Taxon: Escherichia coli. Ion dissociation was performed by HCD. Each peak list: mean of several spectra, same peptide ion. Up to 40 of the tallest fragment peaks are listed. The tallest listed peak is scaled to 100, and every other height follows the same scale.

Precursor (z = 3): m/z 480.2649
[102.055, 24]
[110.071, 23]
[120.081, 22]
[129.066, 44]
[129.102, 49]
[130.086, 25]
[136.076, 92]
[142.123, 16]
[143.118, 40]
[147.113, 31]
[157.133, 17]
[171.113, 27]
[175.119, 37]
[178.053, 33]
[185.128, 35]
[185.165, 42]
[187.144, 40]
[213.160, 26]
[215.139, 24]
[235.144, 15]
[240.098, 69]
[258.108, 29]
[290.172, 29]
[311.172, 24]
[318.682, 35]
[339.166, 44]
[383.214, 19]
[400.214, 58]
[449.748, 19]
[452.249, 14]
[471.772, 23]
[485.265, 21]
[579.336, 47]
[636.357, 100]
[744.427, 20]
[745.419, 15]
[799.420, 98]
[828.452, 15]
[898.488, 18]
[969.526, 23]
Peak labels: 175.12 (y1 +R), 383.21 (y3 +HA), 579.34 (y5 +PV), 290.17 (y5++), 636.36 (y6 +G), 318.68 (y6++), 799.42 (y7 +Y), 400.21 (y7++), 898.49 (y8 +V), 449.75 (y8++), 969.53 (y9 +A), 485.27 (y9++), 258.11 (b2 +EQ), 240.10 (b2-H2O), 339.17 (b3-H2O), 452.25 (b4-H2O), 102.06 (a1), 143.12 (internal AV-CO), 157.13 (internal LA-CO), 171.11 (internal AV), 185.13 (internal LA), 185.17 (internal VL-CO), 213.16 (internal VL), 110.07 (imm(H)), 136.08 (imm(Y))
Peptide call: EQVLAVYGPVHAR
Certainty: 0.99
Modified residues: none | Theoretical neutral mass: 1437.7728 Da | Intensity explained: 71% | Bond coverage: 8 of 12